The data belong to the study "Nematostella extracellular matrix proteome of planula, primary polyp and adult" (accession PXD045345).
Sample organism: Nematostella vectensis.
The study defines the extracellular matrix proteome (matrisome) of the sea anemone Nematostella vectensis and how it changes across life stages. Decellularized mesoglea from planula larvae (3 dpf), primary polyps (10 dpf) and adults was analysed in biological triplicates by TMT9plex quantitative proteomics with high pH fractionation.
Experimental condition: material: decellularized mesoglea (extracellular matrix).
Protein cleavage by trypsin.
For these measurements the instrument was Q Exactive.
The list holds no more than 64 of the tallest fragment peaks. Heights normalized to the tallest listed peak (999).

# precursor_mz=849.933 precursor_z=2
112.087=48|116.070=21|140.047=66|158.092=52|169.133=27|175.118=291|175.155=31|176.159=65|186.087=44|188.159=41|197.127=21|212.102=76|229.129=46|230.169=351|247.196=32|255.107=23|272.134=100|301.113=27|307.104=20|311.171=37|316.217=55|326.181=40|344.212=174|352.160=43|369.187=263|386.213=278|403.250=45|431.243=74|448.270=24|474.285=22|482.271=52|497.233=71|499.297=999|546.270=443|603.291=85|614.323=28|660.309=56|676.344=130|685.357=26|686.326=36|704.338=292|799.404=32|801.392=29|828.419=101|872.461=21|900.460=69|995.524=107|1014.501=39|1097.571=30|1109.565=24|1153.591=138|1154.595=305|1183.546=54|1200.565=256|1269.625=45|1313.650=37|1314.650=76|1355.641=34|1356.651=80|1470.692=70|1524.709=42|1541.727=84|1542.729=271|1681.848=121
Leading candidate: (tmt)-NSDGTPVNADIPNR
Match confidence: 0.99
Elemental formula: C67[13C]4H116N21[15N]O26
Matched intensity: 73%
Bond coverage: 12 of 13
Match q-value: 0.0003
Protein's organism: Nematostella vectensis
Measured neutral mass: 1697.851 Da
Residues the ladder does not order: P12-N13
Fragment ions: imm R-NH3 = 112.09, y1-NH3 = 158.09, int(PV-CO) = 169.13, y1 = 175.12, int(NA) = 186.09, int(PV) = 197.13, int(PN) = 212.10, whole tag = 230.17, y2-NH3 = 272.13, int(NAD) = 301.11, int(PVN) = 311.17, a1 = 316.22, b1 = 344.21, y3-NH3 = 369.19, y3 = 386.21, a2 = 403.25, b2 = 431.24, y4-NH3 = 482.27, int(PVNAD) = 497.23, y4 = 499.30, b3 = 546.27, b4 = 603.29, y5 = 614.32, a5 = 676.34, y6 = 685.36, b5-H2O = 686.33, b5 = 704.34, y7 = 799.40, b6 = 801.39, a7 = 872.46, b7 = 900.46, y9 = 995.52, b8 = 1014.50, y11 = 1153.59, b10-NH3 = 1183.55, b10 = 1200.57, b11 = 1313.65, y13 = 1355.64